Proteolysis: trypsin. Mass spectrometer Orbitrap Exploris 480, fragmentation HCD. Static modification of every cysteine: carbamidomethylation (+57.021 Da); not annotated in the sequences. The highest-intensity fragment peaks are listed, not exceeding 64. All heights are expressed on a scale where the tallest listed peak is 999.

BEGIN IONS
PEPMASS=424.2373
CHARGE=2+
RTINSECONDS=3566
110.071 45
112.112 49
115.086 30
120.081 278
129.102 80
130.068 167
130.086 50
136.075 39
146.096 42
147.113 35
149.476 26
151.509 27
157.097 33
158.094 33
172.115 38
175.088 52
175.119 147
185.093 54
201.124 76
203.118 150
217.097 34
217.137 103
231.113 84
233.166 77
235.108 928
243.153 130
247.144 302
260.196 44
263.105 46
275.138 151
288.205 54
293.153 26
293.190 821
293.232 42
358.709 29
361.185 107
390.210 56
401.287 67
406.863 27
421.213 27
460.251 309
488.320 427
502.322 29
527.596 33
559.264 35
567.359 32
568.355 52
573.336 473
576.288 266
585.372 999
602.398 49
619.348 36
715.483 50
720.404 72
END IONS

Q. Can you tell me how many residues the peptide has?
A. It contains 7 residues.

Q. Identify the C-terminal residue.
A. Arginine, R.

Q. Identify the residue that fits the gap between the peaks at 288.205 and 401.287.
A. It works out to 113.082, which fits leucine or isoleucine (L/I) (residue mass 113.084).

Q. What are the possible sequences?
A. DFPSILR
Posterior probability: 0.98

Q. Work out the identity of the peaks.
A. {"imm(F)": 120.081, "internal PS-28": 157.097, "y1-17": 158.094, "y1": 175.119, "internal PS": 185.093, "internal SI": 201.124, "a2": 235.108, "b2": 263.105, "y2": 288.205, "y5^2": 293.190, "y3": 401.287, "y4": 488.320, "y5-18": 567.359, "y5": 585.372}

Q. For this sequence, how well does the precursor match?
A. The error is +0.1 ppm relative to the theoretical m/z of 424.2373.